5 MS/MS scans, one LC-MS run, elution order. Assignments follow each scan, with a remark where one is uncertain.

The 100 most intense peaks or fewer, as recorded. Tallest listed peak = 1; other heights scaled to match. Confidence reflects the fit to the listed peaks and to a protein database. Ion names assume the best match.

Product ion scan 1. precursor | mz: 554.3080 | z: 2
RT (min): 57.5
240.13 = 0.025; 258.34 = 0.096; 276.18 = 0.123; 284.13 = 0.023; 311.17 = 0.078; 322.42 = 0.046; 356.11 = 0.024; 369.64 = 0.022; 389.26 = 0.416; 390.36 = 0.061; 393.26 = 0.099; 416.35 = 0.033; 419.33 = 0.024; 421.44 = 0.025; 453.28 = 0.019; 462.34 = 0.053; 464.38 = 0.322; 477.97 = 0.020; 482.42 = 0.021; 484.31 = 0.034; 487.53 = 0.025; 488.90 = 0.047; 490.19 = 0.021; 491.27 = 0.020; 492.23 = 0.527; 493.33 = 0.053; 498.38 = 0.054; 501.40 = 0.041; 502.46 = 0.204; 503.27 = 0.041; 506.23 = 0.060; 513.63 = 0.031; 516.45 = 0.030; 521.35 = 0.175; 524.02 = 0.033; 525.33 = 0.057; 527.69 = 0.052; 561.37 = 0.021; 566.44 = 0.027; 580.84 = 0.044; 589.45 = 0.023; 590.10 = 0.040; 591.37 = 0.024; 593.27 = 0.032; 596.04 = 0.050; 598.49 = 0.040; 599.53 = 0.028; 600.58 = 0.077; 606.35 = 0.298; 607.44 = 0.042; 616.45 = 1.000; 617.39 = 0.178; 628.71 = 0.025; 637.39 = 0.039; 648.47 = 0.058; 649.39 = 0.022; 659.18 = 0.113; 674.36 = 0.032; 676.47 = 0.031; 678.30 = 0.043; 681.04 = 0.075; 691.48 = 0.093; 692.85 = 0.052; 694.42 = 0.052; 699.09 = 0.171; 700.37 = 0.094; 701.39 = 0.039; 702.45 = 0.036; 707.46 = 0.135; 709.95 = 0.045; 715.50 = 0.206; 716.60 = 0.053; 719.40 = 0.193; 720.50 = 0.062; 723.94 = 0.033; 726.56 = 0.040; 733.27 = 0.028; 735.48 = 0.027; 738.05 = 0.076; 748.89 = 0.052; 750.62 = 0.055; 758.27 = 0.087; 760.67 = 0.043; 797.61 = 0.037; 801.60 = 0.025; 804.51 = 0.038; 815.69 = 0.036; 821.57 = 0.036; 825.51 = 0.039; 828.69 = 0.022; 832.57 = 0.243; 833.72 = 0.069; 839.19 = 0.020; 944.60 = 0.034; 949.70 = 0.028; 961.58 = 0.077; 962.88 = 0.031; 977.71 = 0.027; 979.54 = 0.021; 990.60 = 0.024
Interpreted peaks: y2+ +EK at 276.18, y3+ +I at 389.26, y4+ +L at 502.46, y5+ +N at 616.45, y6+ +V at 715.50, y8+ +C(+47.98)L at 979.54, b3+ +KC(+47.98)L at 393.26, b4+ +V at 492.23, b5+ +N at 606.35, b6+ +L at 719.40, b7+ +I at 832.57, a6+ at 691.48, y3+ M+1 at 390.36, b4+ M+1 at 493.33, y4+ M+1 at 503.27, b5+ M+1 at 607.44, y5+ M+1 at 617.39, y6+ M+1 at 716.60, b6+ M+1 at 720.50, b7+ M+1 at 833.72
Proposed peptide: KC(+47.98)LVNLIEK - 90%
Precursor error: +0.8 ppm; Explained intensity: 51%; Protein's organism: Homo sapiens

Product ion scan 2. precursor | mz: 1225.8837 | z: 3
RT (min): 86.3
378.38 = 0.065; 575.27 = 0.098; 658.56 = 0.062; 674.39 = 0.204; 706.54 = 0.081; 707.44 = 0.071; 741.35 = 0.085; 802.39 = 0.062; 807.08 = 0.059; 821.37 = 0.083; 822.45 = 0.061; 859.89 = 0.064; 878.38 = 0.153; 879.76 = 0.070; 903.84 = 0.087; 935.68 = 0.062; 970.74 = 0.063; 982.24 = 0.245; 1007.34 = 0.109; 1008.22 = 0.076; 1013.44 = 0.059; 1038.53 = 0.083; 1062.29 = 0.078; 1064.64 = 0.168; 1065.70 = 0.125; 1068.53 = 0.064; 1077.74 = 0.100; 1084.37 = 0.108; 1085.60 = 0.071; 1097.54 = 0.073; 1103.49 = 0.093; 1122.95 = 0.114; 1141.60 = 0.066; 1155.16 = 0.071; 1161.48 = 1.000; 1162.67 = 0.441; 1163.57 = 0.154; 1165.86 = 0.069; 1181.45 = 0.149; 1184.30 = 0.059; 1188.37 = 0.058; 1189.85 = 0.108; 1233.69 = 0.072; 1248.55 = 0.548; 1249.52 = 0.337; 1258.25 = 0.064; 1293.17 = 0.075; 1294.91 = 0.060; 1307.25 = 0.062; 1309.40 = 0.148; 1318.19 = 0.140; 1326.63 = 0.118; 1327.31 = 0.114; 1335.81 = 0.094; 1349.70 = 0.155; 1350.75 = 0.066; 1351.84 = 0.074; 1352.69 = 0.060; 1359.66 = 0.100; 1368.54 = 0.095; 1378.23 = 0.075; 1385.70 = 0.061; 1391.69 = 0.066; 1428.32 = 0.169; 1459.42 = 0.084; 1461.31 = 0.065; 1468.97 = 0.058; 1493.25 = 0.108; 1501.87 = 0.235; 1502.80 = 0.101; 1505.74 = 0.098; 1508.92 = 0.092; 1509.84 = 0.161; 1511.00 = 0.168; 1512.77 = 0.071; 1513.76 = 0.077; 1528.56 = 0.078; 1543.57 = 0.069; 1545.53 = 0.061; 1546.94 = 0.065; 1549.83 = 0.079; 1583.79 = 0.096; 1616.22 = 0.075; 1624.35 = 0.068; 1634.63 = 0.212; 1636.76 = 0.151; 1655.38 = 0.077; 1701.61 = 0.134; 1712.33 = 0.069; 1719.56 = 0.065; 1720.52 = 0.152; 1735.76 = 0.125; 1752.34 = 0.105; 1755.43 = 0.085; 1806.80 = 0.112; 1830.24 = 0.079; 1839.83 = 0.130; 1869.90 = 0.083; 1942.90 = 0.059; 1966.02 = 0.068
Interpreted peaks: y7+ at 821.37, y8+ +G at 878.38, y9+ +E at 1007.34, y11+ +PG at 1161.48, y14+ +EQS at 1505.74, y15+ +E at 1634.63, y16+ +T at 1735.76, y17+ +A at 1806.80, y17++ at 903.84, y27++ at 1501.87, b6+ at 674.39, b12+ at 1349.70, b13+ +Y at 1512.77, b16+ +MLL at 1869.90, b16++ at 935.68, b22++ at 1258.25, b26++ at 1428.32, y21-H2O++ at 1155.16, b10-NH3+ at 1068.53, b20-H2O++ at 1141.60, y12+ or b11+ at 1248.55, y9+ M+1 at 1008.22, y11+ M+1 at 1162.67, b12+ M+1 at 1350.75, b13+ M+1 at 1513.76
Proposed peptide: AD(-18.01)DKVYPGEQYTYMLLATEEQSPGEGDGNC(+57.02)VTR - 40% / ADD(-18.01)KVYPGEQYTYMLLATEEQSPGEGDGNC(+57.02)VTR - 40% / ADDKVYPGEQYT(-18.01)YMLLATEEQSPGEGDGNC(+57.02)VTR - 5%
Protein's organism: Homo sapiens

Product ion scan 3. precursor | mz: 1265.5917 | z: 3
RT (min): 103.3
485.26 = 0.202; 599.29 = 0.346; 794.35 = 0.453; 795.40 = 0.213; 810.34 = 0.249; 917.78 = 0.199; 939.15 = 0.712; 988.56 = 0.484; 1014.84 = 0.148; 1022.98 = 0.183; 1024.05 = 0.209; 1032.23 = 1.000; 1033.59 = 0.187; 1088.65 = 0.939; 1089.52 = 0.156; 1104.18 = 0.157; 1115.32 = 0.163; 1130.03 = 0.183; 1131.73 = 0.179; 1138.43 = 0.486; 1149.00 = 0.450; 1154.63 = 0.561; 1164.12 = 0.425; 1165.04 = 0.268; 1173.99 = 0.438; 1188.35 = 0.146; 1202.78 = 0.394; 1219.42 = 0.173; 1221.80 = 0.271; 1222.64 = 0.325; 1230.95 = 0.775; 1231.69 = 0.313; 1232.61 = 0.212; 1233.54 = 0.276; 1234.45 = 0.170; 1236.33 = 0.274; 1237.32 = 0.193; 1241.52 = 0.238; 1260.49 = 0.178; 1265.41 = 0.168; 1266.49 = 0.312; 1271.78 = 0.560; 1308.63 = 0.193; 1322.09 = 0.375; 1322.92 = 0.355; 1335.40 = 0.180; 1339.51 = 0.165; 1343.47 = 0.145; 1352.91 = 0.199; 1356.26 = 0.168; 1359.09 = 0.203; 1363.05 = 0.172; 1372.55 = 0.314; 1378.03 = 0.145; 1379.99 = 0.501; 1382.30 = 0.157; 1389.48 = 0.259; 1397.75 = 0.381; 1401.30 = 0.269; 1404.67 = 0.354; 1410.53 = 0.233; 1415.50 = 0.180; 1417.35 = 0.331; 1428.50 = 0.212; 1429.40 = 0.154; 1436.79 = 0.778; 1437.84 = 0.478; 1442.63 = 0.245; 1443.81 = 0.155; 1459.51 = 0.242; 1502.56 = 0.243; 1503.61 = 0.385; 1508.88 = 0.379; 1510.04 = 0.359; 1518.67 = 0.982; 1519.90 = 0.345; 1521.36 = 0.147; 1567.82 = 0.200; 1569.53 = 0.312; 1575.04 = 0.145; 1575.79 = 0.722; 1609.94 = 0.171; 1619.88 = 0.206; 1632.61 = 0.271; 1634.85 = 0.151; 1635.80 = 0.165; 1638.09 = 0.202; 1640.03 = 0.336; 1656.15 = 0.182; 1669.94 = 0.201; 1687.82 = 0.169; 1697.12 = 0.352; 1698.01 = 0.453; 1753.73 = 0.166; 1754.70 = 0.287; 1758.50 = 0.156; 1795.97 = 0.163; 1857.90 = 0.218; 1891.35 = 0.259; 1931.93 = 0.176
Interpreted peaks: y3+ +YFR at 485.26, y6+ +HGD at 794.35, y10+ at 1154.63, y14+ at 1619.88, y17++ +SGI at 939.15, y18++ +V at 988.56, y19++ +S at 1032.23, y20++ +I at 1088.65, y21++ +V at 1138.43, y22++ +A at 1173.99, y23++ +N at 1230.95, y26++ +NLA at 1379.99, y27++ +N at 1436.79, y28++ +Y at 1518.67, y30++ +EN at 1640.03, y31++ +D at 1697.12, y32++ +L at 1753.73, y33+++ +V at 1202.78, b30++ at 1569.53, b32+++ +GD at 1104.18, b14-NH3+ at 1502.56, y14++ or b15++ at 810.34, y6+ M+1 at 795.40
Proposed peptide: GMVLDENYNNLANAVISVSGINHDVTSGDHGDYFR isolated at M+1 - 75%

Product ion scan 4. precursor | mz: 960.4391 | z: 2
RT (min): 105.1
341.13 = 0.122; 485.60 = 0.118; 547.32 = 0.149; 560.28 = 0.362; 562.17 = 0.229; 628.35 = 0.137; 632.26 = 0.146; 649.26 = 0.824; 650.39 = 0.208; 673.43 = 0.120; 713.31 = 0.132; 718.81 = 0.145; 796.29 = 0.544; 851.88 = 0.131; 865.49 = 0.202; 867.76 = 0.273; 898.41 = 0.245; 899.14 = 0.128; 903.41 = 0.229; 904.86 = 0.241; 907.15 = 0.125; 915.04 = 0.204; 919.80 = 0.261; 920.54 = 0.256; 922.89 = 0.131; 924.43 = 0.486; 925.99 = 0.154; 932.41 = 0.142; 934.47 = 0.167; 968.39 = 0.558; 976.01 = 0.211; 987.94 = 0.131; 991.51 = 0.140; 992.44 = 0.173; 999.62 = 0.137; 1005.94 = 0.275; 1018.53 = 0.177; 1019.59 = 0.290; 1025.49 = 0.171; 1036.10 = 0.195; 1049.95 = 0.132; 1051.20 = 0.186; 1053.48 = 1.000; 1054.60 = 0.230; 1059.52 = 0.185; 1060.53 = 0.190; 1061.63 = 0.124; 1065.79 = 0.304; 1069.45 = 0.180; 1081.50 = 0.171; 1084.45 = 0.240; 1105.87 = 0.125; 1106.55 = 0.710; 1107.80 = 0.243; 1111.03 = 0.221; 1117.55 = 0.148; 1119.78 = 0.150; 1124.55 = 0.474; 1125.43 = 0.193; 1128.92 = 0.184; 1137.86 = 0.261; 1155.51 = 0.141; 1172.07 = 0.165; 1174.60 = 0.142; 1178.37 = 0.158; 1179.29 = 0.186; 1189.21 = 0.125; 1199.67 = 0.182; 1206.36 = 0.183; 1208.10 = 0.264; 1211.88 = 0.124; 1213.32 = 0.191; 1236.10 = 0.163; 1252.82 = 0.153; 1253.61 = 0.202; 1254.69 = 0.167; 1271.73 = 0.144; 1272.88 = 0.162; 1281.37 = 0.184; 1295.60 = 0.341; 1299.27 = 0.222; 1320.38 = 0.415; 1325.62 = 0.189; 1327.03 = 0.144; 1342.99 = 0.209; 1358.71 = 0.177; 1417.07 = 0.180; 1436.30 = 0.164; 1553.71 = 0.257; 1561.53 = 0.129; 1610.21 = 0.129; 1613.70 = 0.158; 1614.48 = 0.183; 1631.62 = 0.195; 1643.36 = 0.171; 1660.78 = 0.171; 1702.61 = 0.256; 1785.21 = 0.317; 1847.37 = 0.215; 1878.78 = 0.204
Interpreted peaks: y6+ at 562.17, y10+ at 1053.48, y11+ +A at 1124.55, b6+ at 649.26, b7+ +F at 796.29, b9+ +AT at 968.39, b12+ +DFQ at 1358.71, b15+ +DSA at 1631.62, b16+ +A at 1702.61, y13-NH3+ at 1325.62, b5-H2O+ at 560.28, b15-H2O+ at 1613.70, b6+ M+1 at 650.39, y10+ M+1 at 1054.60, y11+ M+1 at 1125.43
Proposed peptide: (+27.99)-LYGSEAFATDFQDSAAAK - 90%
Precursor error: +2.7 ppm; Explained intensity: 25%; Protein's organism: Homo sapiens

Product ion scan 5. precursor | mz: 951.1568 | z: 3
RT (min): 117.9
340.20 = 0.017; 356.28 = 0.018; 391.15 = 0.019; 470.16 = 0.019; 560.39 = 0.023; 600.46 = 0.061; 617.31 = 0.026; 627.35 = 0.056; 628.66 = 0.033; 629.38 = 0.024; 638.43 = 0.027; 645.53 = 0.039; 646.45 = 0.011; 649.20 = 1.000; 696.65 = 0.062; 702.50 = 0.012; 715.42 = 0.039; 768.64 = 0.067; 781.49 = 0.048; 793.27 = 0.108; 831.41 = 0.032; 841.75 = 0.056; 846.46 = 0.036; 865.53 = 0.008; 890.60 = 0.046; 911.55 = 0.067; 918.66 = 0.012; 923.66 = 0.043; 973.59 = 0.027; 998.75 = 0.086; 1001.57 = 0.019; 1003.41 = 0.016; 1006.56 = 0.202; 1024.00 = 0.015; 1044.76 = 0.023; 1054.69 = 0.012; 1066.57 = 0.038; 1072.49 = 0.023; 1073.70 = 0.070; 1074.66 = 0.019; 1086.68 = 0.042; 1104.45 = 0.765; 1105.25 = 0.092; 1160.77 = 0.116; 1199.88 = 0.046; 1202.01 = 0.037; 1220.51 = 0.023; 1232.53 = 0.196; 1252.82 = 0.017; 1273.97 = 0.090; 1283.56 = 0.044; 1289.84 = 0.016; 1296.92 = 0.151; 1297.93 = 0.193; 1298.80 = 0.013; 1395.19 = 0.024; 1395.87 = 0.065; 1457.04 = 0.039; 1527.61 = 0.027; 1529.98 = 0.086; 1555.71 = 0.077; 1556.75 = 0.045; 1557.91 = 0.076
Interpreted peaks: y8+ at 918.66, y11+ +PPS at 1199.88, y11++ at 600.46, y12+ +P at 1296.92, y12++ at 649.20, y13+ +C(+57.02) at 1457.04, y16++ +PII at 890.60, y20++ at 1104.45, y21++ +L at 1160.77, b5+ at 645.53, b8+ +PVC(+57.02) at 1001.57, b12+ at 1395.87, b22++ at 1232.53, b5-H2O+ at 627.35, a8+ at 973.59, y23++ or b23-H2O++ at 1273.97, b5+ M+1 at 646.45
Proposed peptide: W(+31.99)SPELPVC(+57.02)APIIC(+57.02)PPPSIPTFATLR - 35%

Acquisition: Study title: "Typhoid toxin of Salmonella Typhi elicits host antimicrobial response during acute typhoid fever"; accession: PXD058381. The sample was sourced from Homo sapiens. Sample details: material: blood plasma, immunodepleted of 14 abundant proteins. Enzymatic digestion was performed using trypsin. The instrument was LTQ Orbitrap Elite, and the fragmentation method was CID. Fragment masses are of low resolution, good to about 0.5 m/z.